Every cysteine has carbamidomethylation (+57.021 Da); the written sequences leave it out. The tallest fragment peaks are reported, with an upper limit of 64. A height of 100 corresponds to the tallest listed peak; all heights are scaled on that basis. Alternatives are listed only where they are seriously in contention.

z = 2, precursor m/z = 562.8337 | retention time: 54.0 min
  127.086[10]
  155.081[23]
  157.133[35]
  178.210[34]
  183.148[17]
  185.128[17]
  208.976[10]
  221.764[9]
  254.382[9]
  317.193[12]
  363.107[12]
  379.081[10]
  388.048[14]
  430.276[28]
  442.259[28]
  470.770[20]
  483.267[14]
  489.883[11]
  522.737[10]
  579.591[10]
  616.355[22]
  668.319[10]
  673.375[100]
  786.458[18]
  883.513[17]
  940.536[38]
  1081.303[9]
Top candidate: ALGPIGWIAAR (99%)
Mods: none; Elemental formula: C53H85N15O12; Precursor mass error: +2.3 ppm; Explained intensity: 67%; Cleavages seen: 7 of 10; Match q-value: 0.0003; Neutral mass: 1123.653 Da
Assigned peaks:
mz,ion
127.086,internal-GP-CO
155.081,internal-GP
157.133,a2
185.128,b2
317.193,y3
430.276,y4
442.259,y8(2+)
470.770,y9(2+)
616.355,y5
673.375,y6
786.458,y7
883.513,y8
940.536,y9

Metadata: Source organism: Mycolicibacterium smegmatis. Recorded for this sample: material: cells; genotype: ApeB-FLAG; treatment: anhydrotetracycline induction; dose: 10 ng/mL anhydrotetracycline; time: exponential phase (6 h); medium: Middlebrook 7H9 with 0.2% glycerol and 0.05% Tween 80; extract: anti-FLAG immunoprecipitation eluate. Proteins were proteolysed with trypsin. Spectra were recorded on Orbitrap Fusion Lumos using HCD fragmentation.